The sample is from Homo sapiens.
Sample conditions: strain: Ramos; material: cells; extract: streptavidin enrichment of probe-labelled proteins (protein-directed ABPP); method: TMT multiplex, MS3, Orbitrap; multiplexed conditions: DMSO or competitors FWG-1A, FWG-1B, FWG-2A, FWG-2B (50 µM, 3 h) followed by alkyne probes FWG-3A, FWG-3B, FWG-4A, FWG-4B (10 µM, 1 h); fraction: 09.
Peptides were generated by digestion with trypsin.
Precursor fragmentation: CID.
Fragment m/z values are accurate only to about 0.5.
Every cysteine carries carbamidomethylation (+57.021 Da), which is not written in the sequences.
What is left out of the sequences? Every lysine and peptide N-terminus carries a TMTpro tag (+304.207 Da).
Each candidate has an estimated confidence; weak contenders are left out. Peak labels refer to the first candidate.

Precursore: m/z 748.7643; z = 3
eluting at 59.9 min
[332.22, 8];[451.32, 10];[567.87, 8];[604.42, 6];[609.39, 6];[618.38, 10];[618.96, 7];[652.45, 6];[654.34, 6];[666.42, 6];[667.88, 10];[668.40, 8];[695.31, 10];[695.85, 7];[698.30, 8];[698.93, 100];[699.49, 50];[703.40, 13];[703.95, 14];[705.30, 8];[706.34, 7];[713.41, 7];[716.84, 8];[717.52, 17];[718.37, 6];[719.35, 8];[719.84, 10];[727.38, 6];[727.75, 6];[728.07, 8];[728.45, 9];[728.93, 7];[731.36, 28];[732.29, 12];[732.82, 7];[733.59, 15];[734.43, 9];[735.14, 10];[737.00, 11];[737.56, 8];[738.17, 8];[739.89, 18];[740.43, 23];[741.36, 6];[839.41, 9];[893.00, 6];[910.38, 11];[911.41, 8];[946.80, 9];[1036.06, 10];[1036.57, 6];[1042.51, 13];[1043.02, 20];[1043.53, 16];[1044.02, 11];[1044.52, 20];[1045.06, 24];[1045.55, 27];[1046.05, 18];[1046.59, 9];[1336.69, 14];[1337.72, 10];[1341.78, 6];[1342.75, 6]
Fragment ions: 740.43 -> y6, 839.41 -> y7 +V, 910.38 -> y8 +A, 698.30 -> y13^2+, 737.56 -> b1 +K, 567.87 -> b5^2+, 618.38 -> b6^2+ +T, 667.88 -> b7^2+ +V, 703.95 -> b8^2+ +A, 1036.06 -> b14^2+, 741.36 -> y6 iso1
Top candidate: KLGVQTVAVYSEADR, good, 90%
Mass error: -2.7 ppm; Backbone bonds with an ion: 8 of 14; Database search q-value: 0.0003; Species: Homo sapiens; Measured neutral mass: 2243.271 Da; Order taken from the database: G3-Q5, Y10-D14